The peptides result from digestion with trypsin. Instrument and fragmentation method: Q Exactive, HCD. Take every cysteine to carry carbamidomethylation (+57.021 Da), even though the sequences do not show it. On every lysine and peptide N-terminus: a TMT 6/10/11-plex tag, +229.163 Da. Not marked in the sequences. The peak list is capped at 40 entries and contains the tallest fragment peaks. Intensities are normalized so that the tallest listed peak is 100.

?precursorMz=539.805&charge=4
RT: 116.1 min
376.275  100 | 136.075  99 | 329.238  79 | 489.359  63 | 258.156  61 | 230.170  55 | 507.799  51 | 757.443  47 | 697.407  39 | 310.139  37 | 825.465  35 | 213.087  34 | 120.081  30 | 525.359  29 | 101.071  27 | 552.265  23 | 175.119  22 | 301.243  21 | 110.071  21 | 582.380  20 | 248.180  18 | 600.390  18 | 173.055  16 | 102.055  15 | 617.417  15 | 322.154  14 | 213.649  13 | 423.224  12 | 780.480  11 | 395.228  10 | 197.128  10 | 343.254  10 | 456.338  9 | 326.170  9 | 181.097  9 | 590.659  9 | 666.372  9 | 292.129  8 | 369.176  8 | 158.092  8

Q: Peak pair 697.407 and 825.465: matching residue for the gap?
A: Difference 128.058, in line with glutamine (Q) (residue mass 128.059).

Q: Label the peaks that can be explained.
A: 101.071 -> Q immonium, 102.055 -> E immonium, 136.075 -> Y immonium, 173.055 -> internal-GD, 197.128 -> internal-PV, 213.087 -> internal-PD, 230.170 -> intact tag, 292.129 -> internal-YQ, 301.243 -> a1, 310.139 -> internal-PPD, 326.170 -> internal-PDI, 329.238 -> b1, 369.176 -> internal-PVGD, 376.275 -> y1, 423.224 -> internal-PPDI, 489.359 -> y2, 525.359 -> b3, 552.265 -> internal-PPDIE, 582.380 -> b4, 600.390 -> y3-NH3, 617.417 -> y3, 666.372 -> y9++, 697.407 -> b5, 780.480 -> y4, 825.465 -> b6

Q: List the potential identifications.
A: VPVGDQPPDIEYQIK
Match confidence: 0.99